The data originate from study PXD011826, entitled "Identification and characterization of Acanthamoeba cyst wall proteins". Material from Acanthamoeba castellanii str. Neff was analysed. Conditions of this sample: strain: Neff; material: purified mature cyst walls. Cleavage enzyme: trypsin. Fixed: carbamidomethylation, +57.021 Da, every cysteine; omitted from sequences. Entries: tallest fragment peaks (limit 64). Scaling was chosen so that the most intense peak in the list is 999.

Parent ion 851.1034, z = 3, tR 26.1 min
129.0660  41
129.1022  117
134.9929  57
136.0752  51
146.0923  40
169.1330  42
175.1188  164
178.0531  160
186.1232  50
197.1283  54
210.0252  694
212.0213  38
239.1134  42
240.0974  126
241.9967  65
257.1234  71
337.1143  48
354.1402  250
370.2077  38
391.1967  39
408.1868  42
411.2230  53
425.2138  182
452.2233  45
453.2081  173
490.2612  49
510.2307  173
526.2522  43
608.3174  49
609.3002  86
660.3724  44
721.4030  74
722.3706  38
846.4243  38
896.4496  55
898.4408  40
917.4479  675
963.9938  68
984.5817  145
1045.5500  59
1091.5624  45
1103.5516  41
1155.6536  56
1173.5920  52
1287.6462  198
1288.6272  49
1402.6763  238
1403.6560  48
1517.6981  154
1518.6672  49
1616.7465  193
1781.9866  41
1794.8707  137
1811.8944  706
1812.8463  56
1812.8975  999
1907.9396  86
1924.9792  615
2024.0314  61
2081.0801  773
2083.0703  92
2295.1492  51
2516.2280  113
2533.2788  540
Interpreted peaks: y1 175.12, y3 391.20, y4 490.26, y6 660.37, y8 917.45, y9 1045.55, y10 1173.59, y11 1287.65, y16 1811.89, y17 1924.98, y18 2024.03, y19 2081.08, y16-17 1794.87, y17-17 1907.94, b2-18 240.10, b3-18 354.14, b4-18 453.21, b5-18 510.23, b6-18 609.30, b7-18 722.37, int. PV-28 169.13, int. PV 197.13, int. NVGV 370.21, int. PVVD 411.22, y16+i 1812.90
Sequence: EQNVGVLPVVDNNQKPCGIVTDR (prob. 0.98)
Molecular formula: C107H179N33O37S | Theoretical neutral mass: 2550.2860 Da | Precursor mass error: +0.9 ppm | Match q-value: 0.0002 | Source protein: CBS domain containing protein (ACA1_246090, L8GMN2) | Position in protein: 33-55 | Species: Acanthamoeba castellanii | Neutral mass: 2550.288 Da | Stretches of unproven order: E1-V4, P8-N12, P16-C17, G18-I19, T21-D22